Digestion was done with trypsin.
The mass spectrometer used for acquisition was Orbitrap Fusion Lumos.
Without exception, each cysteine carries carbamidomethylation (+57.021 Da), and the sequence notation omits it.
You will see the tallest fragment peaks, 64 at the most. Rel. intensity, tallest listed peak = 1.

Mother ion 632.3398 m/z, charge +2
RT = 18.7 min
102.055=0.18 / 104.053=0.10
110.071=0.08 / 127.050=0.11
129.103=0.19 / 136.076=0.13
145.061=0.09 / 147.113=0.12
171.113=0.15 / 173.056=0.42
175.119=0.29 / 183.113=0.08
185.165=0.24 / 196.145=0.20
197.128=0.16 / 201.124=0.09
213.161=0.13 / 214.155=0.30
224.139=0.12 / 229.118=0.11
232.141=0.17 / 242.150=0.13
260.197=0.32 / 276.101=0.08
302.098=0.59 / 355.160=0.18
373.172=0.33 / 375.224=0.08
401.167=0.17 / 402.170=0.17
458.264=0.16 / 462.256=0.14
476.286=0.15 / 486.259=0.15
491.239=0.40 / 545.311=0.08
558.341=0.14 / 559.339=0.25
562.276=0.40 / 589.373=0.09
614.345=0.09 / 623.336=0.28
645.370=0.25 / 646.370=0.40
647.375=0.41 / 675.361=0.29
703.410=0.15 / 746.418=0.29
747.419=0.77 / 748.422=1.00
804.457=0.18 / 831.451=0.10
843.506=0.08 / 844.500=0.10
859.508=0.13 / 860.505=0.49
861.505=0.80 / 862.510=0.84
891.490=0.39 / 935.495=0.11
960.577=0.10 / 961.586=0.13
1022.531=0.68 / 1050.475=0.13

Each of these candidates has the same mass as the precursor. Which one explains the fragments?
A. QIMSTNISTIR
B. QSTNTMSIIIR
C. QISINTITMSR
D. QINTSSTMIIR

A; QIMSTNISTIR.

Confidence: 99%
Peak identities:
1022.531,y9
891.490,y8
214.155,a2
175.119,y1
623.336,parent-H2O++
804.457,y7
703.410,y6
476.286,y4
242.150,b2
224.139,b2-H2O
104.053,imm. M
589.373,y5